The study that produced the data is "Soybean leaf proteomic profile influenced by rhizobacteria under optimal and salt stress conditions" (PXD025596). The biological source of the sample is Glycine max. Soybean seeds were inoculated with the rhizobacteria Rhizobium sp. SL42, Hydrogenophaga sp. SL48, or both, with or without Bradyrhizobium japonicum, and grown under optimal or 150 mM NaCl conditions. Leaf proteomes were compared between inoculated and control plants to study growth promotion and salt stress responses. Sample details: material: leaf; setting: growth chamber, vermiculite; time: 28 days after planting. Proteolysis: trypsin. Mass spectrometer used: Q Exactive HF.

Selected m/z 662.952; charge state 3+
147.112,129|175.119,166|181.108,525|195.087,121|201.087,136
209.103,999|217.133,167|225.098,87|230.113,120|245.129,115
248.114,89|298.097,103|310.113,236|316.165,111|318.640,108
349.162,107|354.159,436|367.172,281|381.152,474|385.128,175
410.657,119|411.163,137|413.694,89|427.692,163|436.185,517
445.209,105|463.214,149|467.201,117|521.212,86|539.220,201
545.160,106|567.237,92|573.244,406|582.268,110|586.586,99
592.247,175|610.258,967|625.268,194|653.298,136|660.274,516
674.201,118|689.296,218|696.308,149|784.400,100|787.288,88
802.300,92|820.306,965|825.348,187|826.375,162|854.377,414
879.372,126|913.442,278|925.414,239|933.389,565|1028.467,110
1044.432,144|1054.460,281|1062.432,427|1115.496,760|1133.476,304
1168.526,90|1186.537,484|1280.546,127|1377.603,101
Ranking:
1. TQHGDAPFAELC[Carbamidomethyl]SHC[Carbamidomethyl]EK (secure)
Mods: carbamidomethylation on C12 and carbamidomethylation on C15
Precursor neutral mass: 1985.834 Da
Residues the ladder does not order: T1-Q2, G4-D5, C15-E16
Assigned peaks: 147.11 (y1 +K), 436.19 (y3 +C[Carbamidomethyl]E), 573.24 (y4 +H), 660.27 (y5 +S), 820.31 (y6 +C[Carbamidomethyl]), 410.66 (y6^2), 933.39 (y7 +L), 467.20 (y7^2), 1062.43 (y8 +E), 1133.48 (y9 +A), 567.24 (y9^2), 1280.55 (y10 +F), 1377.60 (y11 +P), 689.30 (y11^2), 879.37 (y15^2), 586.59 (y15^3), 230.11 (b2 +TQ), 367.17 (b3 +H), 539.22 (b5 +GD), 610.26 (b6 +A), 354.16 (b7^2 +P), 854.38 (b8 +F), 427.69 (b8^2), 925.41 (b9 +A), 463.21 (b9^2), 1054.46 (b10 +E), 802.30 (y6-H2O), 1044.43 (y8-H2O), 349.16 (b3-H2O), 521.21 (b5-H2O), 592.25 (b6-H2O), 195.09 (HG internal), 201.09 (AE internal), 217.13 (PF-CO internal), 225.10 (SH internal), 245.13 (PF internal), 298.10 (HC[Carbamidomethyl] internal), 310.11 (HGD internal), 316.17 (APF internal), 381.15 (HGDA internal), 385.13 (C[Carbamidomethyl]SH internal), 445.21 (PFAE internal), 545.16 (C[Carbamidomethyl]SHC[Carbamidomethyl] internal)